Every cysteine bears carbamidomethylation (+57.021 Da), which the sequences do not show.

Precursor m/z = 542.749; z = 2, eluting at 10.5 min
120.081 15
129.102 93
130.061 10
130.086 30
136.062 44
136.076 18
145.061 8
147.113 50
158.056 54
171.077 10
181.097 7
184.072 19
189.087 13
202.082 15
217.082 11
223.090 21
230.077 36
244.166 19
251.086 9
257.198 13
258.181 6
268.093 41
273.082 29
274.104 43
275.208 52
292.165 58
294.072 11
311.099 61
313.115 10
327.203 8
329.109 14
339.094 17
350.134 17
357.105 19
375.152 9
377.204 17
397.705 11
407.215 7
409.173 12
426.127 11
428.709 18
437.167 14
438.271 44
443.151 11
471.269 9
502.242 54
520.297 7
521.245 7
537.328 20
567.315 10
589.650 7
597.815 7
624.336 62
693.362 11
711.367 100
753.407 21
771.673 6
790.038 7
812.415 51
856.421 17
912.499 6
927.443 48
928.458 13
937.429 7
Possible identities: {"[+43.0058]-NDTSGEYKK": "99%"}
Mods: carbamylation on the N-terminus
Elemental formula: C44H69N13O19
Intensity explained: 60%
Bond coverage: 8 of 8
Protein match: Annexin A6 (ANXA6, P08133)
Position in protein: 307-315
Protein's organism: Homo sapiens
Observed mass: 1083.483 Da
Residues whose order the peaks leave open: none
Peak assignments: 129.102 y1-H2O | 130.061 a1 | 130.086 y1-NH3 | 136.076 imm(Y) | 145.061 int. SG | 147.113 y1 | 158.056 b1 | 171.077 int. TS-H2O | 189.087 int. TS | 217.082 int. DT | 257.198 y2-H2O | 258.181 y2-NH3 | 273.082 b2 | 274.104 int. SGE | 275.208 y2 | 292.165 int. YK | 350.134 int. GEY | 357.105 b3-NH3 | 375.152 int. TSGE | 397.705 y7-H2O++ | 437.167 int. SGEY | 438.271 y3 | 443.151 b4-H2O | 567.315 y4 | 624.336 y5 | 693.362 y6-H2O | 711.367 y6 | 812.415 y7 | 927.443 y8

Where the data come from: Sample from Homo sapiens. Recorded for this sample: clinical group: histologically normal; time: adult; material: monocytes; extract: basic reversed-phase peptide fractionation; method: basic reversed-phase fractionation, LTQ Orbitrap Elite; fraction: 21. The protein sample was treated with trypsin for digestion. Frag. method: HCD.